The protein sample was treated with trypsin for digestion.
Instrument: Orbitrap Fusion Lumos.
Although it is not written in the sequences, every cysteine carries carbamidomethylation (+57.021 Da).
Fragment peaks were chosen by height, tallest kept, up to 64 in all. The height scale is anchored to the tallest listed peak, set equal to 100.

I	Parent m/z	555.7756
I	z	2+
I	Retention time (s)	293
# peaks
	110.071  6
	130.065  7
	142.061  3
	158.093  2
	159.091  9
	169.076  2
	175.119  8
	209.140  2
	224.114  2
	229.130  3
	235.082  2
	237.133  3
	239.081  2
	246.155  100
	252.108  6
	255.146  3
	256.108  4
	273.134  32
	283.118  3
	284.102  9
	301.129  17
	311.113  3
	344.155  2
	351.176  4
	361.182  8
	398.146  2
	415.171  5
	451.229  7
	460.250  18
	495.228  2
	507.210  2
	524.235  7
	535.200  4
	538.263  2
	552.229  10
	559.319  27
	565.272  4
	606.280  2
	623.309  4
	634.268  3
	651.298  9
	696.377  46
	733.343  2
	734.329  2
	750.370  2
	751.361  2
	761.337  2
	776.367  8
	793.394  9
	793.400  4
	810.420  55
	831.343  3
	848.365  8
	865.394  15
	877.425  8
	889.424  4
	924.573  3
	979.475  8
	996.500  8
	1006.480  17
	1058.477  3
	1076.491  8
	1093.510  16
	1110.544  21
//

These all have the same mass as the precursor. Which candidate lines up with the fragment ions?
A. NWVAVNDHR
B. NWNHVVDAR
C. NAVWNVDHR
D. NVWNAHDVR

NWNHVVDAR, labeled B.

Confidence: 0.99
Annotation:
ion	m/z
y1	175.119
y2	246.155
y3	361.182
y4	460.250
y5	559.319
y6	696.377
y7	810.420
y8	996.500
b2	301.129
b3	415.171
b4	552.229
b5	651.298
b6	750.370
b7	865.394
y1-NH3	158.093
y2-NH3	229.130
y3-NH3	344.155
y7-NH3	793.394
y8-NH3	979.475
b2-H2O	283.118
b2-NH3	284.102
b3-NH3	398.146
b4-NH3	535.200
b5-NH3	634.268
b6-NH3	733.343
b7-NH3	848.365
a2	273.134
a4	524.235
parent	1110.544
HV-CO internal	209.140
NH-CO internal	224.114
HV internal	237.133
NH internal	252.108
NHV internal	351.176
HVVD internal	451.229
imm(H)	110.071
imm(W)	159.091